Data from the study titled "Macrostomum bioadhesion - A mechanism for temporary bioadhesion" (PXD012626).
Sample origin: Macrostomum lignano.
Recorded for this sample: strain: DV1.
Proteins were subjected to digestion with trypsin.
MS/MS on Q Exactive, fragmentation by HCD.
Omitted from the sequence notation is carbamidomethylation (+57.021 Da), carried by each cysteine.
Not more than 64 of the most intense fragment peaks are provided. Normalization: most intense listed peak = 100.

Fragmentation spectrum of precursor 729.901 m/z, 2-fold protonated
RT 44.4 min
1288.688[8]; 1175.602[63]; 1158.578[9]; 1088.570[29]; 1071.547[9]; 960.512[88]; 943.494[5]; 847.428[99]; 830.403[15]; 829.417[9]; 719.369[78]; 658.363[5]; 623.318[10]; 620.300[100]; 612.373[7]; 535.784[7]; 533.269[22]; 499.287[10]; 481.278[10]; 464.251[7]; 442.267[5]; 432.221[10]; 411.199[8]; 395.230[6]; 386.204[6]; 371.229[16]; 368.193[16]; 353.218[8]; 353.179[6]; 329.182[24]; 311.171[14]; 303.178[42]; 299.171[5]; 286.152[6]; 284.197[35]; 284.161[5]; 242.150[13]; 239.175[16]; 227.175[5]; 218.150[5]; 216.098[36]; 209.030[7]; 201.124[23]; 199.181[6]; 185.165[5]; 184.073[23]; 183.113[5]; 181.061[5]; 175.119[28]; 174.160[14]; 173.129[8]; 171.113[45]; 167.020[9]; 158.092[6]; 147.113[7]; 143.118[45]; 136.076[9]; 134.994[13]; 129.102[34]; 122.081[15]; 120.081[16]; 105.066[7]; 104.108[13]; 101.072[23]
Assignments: 175.119: y1 +R | 303.178: y2 +Q | 432.221: y3 +E | 533.269: y4 +T | 620.300: y5 +S | 719.369: y6 +V | 847.428: y7 +Q | 960.512: y8 +L | 1088.570: y9 +Q | 1175.602: y10 +S | 1288.688: y11 +L | 171.113: b2 +GL | 284.197: b3 +L | 371.229: b4 +S | 499.287: b5 +Q | 612.373: b6 +L | 158.092: y1-NH3 | 286.152: y2-NH3 | 829.417: y7-H2O | 830.403: y7-NH3 | 943.494: y8-NH3 | 1071.547: y9-NH3 | 535.784: y9-H2O^2+ | 1158.578: y10-NH3 | 353.218: b4-H2O | 481.278: b5-H2O | 143.118: a2 | 173.129: internal LS-CO | 183.113: internal LS-H2O | 199.181: internal LL-CO | 201.124: internal LS | 216.098: internal SQ | 227.175: internal LL | 242.150: internal QL | 311.171: internal LSQ-H2O | 329.182: internal LSQ | 442.267: internal LLSQ | 101.072: imm. Q
Ranked matches:
  GLLSQLQVSTEQR [99%]
Formula: C61H107N19O22; Theoretical neutral mass: 1457.7838 Da; Neutral mass: 1457.787 Da